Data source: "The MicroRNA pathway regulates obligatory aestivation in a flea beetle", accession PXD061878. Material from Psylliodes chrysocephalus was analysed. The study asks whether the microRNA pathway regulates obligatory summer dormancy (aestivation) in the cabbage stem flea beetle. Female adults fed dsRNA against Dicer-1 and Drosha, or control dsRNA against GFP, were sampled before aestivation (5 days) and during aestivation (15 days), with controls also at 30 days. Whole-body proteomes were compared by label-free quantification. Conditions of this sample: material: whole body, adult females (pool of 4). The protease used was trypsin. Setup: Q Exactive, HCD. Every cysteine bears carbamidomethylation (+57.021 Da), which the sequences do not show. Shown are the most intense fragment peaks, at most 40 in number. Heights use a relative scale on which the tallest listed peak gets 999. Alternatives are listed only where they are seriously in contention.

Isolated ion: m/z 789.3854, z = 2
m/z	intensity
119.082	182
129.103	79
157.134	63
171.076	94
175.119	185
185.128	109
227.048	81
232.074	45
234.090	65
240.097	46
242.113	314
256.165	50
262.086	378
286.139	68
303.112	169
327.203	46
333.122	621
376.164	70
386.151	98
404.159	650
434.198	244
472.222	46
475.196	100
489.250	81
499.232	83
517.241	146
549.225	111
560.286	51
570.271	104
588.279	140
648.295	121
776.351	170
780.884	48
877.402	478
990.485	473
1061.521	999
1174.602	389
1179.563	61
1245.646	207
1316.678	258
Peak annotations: 175.119 -> y1; 434.198 -> y4; 549.225 -> y5; 648.295 -> y6; 776.351 -> y7; 877.402 -> y8; 990.485 -> y9; 1061.521 -> y10; 1174.602 -> y11; 1245.646 -> y12; 1316.678 -> y13; 262.086 -> b2; 333.122 -> b3; 404.159 -> b4; 517.241 -> b5; 588.279 -> b6; 386.151 -> b4-H2O; 499.232 -> b5-H2O; 570.271 -> b6-H2O; 234.090 -> a2; 376.164 -> a4; 489.250 -> a5; 560.286 -> a6; 157.134 -> AI-CO internal; 185.128 -> AI internal; 232.074 -> CA internal; 256.165 -> AAI internal; 303.112 -> CAA internal; 327.203 -> AAIA internal
ID: TCAAIALTQVDSGDR
Estimated confidence: 0.99
Mods: only the fixed ones
Molecular formula: C63H108N20O25S
Precursor error: +3.0 ppm
Source protein: 60S ribosomal protein L7a (PSYICH_LOCUS13198, A0A9P0D8N5)
Organism: Psylliodes chrysocephalus
Precursor neutral mass: 1576.756 Da
Order not shown by the fragments: T1-C2, S12-D14